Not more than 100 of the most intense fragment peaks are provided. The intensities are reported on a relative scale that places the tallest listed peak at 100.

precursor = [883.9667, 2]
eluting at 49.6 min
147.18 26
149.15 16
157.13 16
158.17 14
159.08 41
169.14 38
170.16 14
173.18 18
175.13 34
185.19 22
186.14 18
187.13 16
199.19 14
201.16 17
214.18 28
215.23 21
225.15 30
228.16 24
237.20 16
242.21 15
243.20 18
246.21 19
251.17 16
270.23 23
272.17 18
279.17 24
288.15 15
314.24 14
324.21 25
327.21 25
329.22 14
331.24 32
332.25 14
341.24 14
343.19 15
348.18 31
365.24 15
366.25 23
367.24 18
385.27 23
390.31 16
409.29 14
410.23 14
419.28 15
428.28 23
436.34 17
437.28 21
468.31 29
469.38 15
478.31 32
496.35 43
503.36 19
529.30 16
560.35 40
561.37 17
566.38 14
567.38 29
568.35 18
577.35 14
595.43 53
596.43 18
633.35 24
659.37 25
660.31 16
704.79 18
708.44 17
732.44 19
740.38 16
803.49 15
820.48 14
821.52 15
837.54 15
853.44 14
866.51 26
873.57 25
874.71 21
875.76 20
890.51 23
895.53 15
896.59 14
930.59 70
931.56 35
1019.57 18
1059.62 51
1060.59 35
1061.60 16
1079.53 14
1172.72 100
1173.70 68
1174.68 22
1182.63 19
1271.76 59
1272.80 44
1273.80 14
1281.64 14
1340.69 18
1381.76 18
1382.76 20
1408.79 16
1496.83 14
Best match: SAISHVLEGPC(cam)ILSQR
Conf.: almost certain, 99%
Mods: carbamidomethylation on C11
Formula: C75H127N23O24S
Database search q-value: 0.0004
Source protein: Uncharacterized protein (Tb07.8P12.850, Q57TZ8)
Residues: 420-435
Observed mass: 1765.919 Da
Order taken from the database: S1-A2, P10-I12, S14-Q15
Fragment matches: b2 (159.08), y1 (175.13), b3 (272.17), a4 (331.24), b4-H2O (341.24), y3 (390.31), a5 (468.31), b5-H2O (478.31), b5 (496.35), y4 (503.36), a6 (567.38), b6-H2O (577.35), b6 (595.43), b6 M+1 (596.43), b7 (708.44), b8 (837.54), y7 (873.57), y8 (930.59), y8 M+1 (931.56), y9 (1059.62), y9 M+1 (1060.59), y10 (1172.72), y10 M+1 (1173.70), y11 (1271.76), y11 M+1 (1272.80), y12 (1408.79)

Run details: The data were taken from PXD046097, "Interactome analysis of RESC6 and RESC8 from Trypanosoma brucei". Sample from Trypanosoma brucei. Sample details: strain: procyclic form 29-13; material: mitochondrial extract; extract: streptavidin pulldown of biotinylated proteins; genotype: RESC8-TurboID, RESC14 RNAi. The proteins were cleaved with trypsin. Setup: Orbitrap Fusion Lumos, HCD. Fragment masses are of low resolution, good to about 0.5 m/z.